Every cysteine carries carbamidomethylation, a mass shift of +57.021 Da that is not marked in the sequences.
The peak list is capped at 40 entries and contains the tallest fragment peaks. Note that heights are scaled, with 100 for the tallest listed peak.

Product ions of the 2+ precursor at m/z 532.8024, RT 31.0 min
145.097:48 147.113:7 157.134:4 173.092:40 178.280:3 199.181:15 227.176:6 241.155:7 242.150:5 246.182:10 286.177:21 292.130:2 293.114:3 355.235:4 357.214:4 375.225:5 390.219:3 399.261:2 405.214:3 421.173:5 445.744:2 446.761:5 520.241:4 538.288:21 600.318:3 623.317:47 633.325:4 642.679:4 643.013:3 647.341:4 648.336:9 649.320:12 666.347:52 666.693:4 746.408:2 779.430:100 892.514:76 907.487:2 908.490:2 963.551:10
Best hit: TAIIQYEVK
Reliability: firm, 99%
Modifications: none
Formula: C49H81N11O15
Calculated monoisotopic mass: 1063.5914 Da
Share of listed intensity explained: 84%
Cleavages seen: 8 of 8
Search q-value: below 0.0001
Peak identities:
a2: 145.097
y1: 147.113
b2: 173.092
int II-CO: 199.181
int II: 227.176
int IQ: 242.150
y2: 246.182
b3: 286.177
int QY: 292.130
int YE: 293.114
int IIQ: 355.235
y3-H2O: 357.214
y3: 375.225
y6++: 390.219
b4: 399.261
int IQY: 405.214
int QYE: 421.173
y7++: 446.761
int QYEV: 520.241
y4: 538.288
y5-H2O: 648.336
y5-NH3: 649.320
y5: 666.347
y6: 779.430
y7: 892.514
y8: 963.551

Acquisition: The study covers Homo sapiens and Mus musculus. Conditions of this sample: genotype: JMJD5 wild type. Enzyme used for proteolysis: trypsin. The spectra come from Orbitrap Fusion Lumos, and fragmentation was by HCD.